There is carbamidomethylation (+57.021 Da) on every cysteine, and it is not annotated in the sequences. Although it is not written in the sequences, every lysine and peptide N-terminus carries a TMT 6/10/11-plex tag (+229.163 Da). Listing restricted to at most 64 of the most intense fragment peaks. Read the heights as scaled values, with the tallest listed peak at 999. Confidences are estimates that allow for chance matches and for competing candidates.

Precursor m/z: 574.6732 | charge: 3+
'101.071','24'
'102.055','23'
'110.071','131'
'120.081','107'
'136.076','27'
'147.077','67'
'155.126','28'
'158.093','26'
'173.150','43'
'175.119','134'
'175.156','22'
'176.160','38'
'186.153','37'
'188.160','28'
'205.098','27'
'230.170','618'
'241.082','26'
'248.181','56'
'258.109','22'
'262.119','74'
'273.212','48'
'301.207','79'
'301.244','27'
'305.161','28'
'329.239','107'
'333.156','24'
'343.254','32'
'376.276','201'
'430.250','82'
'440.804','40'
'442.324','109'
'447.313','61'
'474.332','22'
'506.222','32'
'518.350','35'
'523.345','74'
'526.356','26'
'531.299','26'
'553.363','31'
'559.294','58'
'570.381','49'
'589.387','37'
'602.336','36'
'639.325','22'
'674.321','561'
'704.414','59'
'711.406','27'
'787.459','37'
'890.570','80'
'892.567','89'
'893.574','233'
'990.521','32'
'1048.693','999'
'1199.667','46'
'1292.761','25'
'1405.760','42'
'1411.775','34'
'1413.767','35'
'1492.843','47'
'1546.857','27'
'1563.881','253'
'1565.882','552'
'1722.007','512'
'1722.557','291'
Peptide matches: {"AEEDPAKFK": "near certain, 99%"}
Mods: only the fixed ones
Calculated mass: 1720.9968 Da
Mass error: +0.6 ppm
Explained intensity: 52%
Cleavages seen: 7 of 8
Protein match: Phosphatidylinositol transfer protein alpha isoform (PITPNA, Q00169)
Protein positions: 156-164
Assigned peaks:
'101.071','24' [unassigned]
'102.055','23' [immonium E]
'110.071','131' [unassigned]
'120.081','107' [immonium F]
'136.076','27' [unassigned]
'147.077','67' [unassigned]
'155.126','28' [unassigned]
'158.093','26' [unassigned]
'173.150','43' [unassigned]
'175.119','134' [unassigned]
'175.156','22' [unassigned]
'176.160','38' [unassigned]
'186.153','37' [unassigned]
'188.160','28' [unassigned]
'205.098','27' [unassigned]
'230.170','618' [cleaved tag]
'241.082','26' [unassigned]
'248.181','56' [unassigned]
'258.109','22' [unassigned]
'262.119','74' [unassigned]
'273.212','48' [a1+]
'301.207','79' [b1+]
'301.244','27' [unassigned]
'305.161','28' [unassigned]
'329.239','107' [unassigned]
'333.156','24' [unassigned]
'343.254','32' [unassigned]
'376.276','201' [y1+]
'430.250','82' [b2+]
'440.804','40' [y3++]
'442.324','109' [unassigned]
'447.313','61' [unassigned]
'474.332','22' [unassigned]
'506.222','32' [unassigned]
'518.350','35' [unassigned]
'523.345','74' [y2+]
'526.356','26' [int. PAK]
'531.299','26' [a3+]
'553.363','31' [unassigned]
'559.294','58' [b3+]
'570.381','49' [unassigned]
'589.387','37' [unassigned]
'602.336','36' [unassigned]
'639.325','22' [unassigned]
'674.321','561' [b4+]
'704.414','59' [unassigned]
'711.406','27' [y8++]
'787.459','37' [unassigned]
'890.570','80' [unassigned]
'892.567','89' [unassigned]
'893.574','233' [unassigned]
'990.521','32' [unassigned]
'1048.693','999' [y5+]
'1199.667','46' [b7+]
'1292.761','25' [y7+]
'1405.760','42' [unassigned]
'1411.775','34' [unassigned]
'1413.767','35' [unassigned]
'1492.843','47' [unassigned]
'1546.857','27' [unassigned]
'1563.881','253' [unassigned]
'1565.882','552' [unassigned]
'1722.007','512' [prec+]
'1722.557','291' [unassigned]

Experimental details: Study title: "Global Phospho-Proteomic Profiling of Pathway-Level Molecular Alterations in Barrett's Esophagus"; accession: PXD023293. Sample species: Homo sapiens. Sample details: material: esophageal biopsy; multiplexed: Barrett's esophagus, paired adjacent normal and non-Barrett's control biopsies. Enzyme used for proteolysis: trypsin. Source instrument: Q Exactive HF-X. Fragment m/z values are singly charged equivalents where a charge could be assigned, and as recorded otherwise.